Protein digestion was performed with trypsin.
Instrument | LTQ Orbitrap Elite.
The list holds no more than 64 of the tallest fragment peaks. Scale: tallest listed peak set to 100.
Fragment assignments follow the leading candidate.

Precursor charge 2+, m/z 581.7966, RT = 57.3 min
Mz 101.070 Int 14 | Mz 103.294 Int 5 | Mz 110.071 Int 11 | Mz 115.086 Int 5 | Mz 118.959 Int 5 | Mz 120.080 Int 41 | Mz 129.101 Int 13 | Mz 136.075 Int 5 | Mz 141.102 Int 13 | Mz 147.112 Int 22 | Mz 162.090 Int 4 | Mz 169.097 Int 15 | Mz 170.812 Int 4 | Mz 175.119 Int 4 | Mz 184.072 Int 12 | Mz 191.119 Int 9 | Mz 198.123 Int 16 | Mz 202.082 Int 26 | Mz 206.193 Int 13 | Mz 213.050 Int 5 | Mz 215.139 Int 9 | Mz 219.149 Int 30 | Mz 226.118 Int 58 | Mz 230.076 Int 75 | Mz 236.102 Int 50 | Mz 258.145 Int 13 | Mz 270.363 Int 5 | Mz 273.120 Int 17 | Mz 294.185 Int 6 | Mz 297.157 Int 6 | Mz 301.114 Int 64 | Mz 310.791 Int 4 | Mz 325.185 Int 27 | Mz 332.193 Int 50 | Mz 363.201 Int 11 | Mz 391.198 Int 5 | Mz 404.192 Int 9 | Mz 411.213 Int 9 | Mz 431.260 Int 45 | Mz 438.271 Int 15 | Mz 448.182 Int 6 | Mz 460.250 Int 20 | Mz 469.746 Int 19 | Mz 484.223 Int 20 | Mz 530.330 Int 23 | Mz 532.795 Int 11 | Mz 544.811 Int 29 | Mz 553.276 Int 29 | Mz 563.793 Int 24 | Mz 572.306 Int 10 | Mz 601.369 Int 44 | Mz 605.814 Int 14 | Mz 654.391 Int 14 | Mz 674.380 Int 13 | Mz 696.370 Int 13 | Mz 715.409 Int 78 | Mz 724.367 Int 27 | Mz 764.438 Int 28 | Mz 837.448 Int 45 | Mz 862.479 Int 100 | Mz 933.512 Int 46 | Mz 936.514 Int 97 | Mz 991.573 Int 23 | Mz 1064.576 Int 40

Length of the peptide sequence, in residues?
Residues: 11.

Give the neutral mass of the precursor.
Evaluating 2 × (m/z − 1.00728) gives 1161.579 Da.

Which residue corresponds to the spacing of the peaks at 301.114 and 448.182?
The gap amounts to 147.068; the matching residue is phenylalanine (F) at residue mass 147.068.

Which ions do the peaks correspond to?
y1+ = 147.112 | y3+ = 332.193 | y4+ = 431.260 | y5+ = 530.330 | y6+ = 601.369 | y7+ = 715.409 | y8+ = 862.479 | y9+ = 933.512 | b2+ = 230.076 | b3+ = 301.114 | b4+ = 448.182 | y1-H2O+ = 129.101 | y2-NH3+ = 258.145 | b2-NH3+ = 213.050 | a2+ = 202.082 | a3+ = 273.120 | AFNA internal = 404.192 | Q immonium = 101.070 | F immonium = 120.080

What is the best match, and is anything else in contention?
  NDAFNAVVGQK, 0.99

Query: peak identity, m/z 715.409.
Peak at m/z 715.409, assigned y7+: the last 7 residues (NAVVGQK), charge 1+.

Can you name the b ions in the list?
b2, b3 and b4.

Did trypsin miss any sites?
Count: 0.